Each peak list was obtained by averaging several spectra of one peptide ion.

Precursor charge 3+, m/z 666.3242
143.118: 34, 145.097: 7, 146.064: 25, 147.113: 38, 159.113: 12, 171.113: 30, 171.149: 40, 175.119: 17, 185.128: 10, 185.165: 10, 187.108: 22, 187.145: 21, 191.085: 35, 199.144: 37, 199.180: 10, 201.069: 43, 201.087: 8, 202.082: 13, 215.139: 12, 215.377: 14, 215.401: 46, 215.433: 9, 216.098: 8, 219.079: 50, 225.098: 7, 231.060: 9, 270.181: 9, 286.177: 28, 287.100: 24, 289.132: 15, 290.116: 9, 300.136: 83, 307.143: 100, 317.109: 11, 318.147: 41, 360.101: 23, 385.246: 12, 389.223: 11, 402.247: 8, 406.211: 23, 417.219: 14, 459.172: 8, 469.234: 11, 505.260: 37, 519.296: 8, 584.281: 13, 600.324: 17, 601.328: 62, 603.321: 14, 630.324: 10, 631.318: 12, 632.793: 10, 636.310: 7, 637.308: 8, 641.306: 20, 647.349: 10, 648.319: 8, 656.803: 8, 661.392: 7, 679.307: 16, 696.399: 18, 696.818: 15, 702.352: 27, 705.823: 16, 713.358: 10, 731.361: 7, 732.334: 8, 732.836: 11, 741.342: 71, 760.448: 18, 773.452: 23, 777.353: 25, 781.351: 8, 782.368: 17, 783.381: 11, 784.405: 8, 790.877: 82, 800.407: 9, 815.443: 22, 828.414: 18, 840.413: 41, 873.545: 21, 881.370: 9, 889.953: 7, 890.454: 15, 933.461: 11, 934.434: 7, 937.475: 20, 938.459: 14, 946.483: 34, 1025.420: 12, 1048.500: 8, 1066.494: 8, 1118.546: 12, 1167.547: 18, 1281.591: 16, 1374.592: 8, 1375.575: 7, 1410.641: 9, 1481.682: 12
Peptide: MSVVVAENTEHH(+15.99)QLVC(+57.02)K
Conf.: 0.75
Not ruled out: MSVVVAENTEH(+15.99)HQLVC(+57.02)K (0.25)
Protein match: Magnesium-transporting ATPase, P-type 1 (mgtA, P0ABB8) | Taxon: Escherichia coli
Fragment ions for the first candidate: int. VA-CO (143.118), y1+ (147.113), int. SV-CO (159.113), int. VA (171.113), int. VV-CO (171.149), int. SV (187.108), a2+ (191.085), int. VV (199.144), b2-H2O+ (201.069), int. AE (201.087), int. NT (216.098), b2+ (219.079), int. VVA (270.181), int. SVV (286.177), y2-H2O+ (289.132), y2-NH3+ (290.116), b3-H2O+ (300.136), y2+ (307.143), b3+ (318.147), int. SVVV (385.246), a4+ (389.223), y3+ (406.211), b4+ (417.219), y7++ (469.234), y4+ (519.296), y9++ (584.281), y5-NH3+ (630.324), y10-NH3++ (632.793), y10++ (641.306), y5+ (647.349), y11-H2O++ (696.818), y11++ (705.823), y12-H2O++ (732.334), y12-NH3++ (732.836), y12++ (741.342), y13-NH3++ (782.368), y6-NH3+ (783.381), y13++ (790.877), y6+ (800.407), y14++ (840.413), y15++ (889.953), y15++ M+1 (890.454), y16++ (933.461), y7+ (937.475), y8-H2O+ (1048.500), y9+ (1167.547), y10+ (1281.591), y11+ (1410.641), y12+ (1481.682)

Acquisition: organism=Escherichia coli. Fragmentation mode: HCD.